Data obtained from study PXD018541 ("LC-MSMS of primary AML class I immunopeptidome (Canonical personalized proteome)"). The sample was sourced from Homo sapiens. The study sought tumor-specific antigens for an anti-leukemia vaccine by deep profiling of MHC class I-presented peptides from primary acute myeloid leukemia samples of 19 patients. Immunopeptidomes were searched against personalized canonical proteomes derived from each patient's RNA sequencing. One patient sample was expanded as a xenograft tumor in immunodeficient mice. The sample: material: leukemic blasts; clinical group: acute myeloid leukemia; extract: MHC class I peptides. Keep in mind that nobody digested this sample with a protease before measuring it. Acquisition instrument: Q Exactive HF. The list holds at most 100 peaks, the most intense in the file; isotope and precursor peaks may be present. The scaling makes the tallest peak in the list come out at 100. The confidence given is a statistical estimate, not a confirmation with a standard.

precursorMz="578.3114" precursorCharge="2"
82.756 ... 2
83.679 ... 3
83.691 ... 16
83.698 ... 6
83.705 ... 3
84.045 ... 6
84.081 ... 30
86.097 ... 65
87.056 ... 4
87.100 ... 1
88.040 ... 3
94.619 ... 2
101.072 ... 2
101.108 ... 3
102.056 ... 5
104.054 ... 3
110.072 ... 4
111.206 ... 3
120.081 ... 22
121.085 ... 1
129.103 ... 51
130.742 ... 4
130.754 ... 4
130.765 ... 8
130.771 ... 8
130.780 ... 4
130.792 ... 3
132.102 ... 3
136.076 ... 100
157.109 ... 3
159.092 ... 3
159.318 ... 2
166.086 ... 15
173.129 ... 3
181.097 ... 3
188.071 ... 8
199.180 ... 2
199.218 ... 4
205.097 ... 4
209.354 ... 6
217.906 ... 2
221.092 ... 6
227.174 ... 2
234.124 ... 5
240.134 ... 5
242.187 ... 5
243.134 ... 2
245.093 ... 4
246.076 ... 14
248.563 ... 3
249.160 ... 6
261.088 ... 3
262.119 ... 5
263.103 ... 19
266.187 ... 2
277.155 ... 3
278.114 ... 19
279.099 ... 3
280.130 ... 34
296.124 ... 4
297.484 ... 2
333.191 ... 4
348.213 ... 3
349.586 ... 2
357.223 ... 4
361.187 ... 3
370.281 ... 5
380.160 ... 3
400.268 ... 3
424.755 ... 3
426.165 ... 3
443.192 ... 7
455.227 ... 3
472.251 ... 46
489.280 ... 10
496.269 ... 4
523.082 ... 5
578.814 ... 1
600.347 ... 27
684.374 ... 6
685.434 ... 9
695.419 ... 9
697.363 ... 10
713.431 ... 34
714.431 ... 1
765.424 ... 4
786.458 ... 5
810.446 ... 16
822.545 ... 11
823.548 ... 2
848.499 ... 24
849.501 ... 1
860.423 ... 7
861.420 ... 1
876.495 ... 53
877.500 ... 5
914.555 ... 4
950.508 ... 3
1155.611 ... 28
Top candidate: RSLDKLYNF
Reliability: 0.99
Calculated monoisotopic mass: 1154.6084 Da | Mass error: -0.1 ppm | Matched intensity: 64% | Bonds covered: 6 of 8 | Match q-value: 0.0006 | Species: Homo sapiens | Observed mass: 1154.608 Da | Order not fixed by the main ion series: R1-L3
Assignments: 84.081 = immonium K-NH3, 86.097 = immonium L/I, 87.056 = immonium N, 87.100 = immonium L/I M+1, 88.040 = immonium D, 101.108 = immonium K, 120.081 = immonium F, 121.085 = immonium F M+1, 136.076 = immonium Y, 166.086 = y1, 242.187 = internal KL, 249.160 = internal LY-CO, 262.119 = y2-H2O, 263.103 = y2-NH3, 277.155 = internal LY, 278.114 = internal YN, 280.130 = y2, 348.213 = b6-H2O 2+, 357.223 = b3, 426.165 = y3-NH3, 443.192 = y3, 455.227 = b4-NH3, 472.251 = b4, 600.347 = b5, 684.374 = y5, 685.434 = a6, 695.419 = b6-H2O, 713.431 = b6, 714.431 = b6 M+1, 848.499 = a7, 849.501 = a7 M+1, 876.495 = b7, 877.500 = b7 M+1, 1155.611 = parent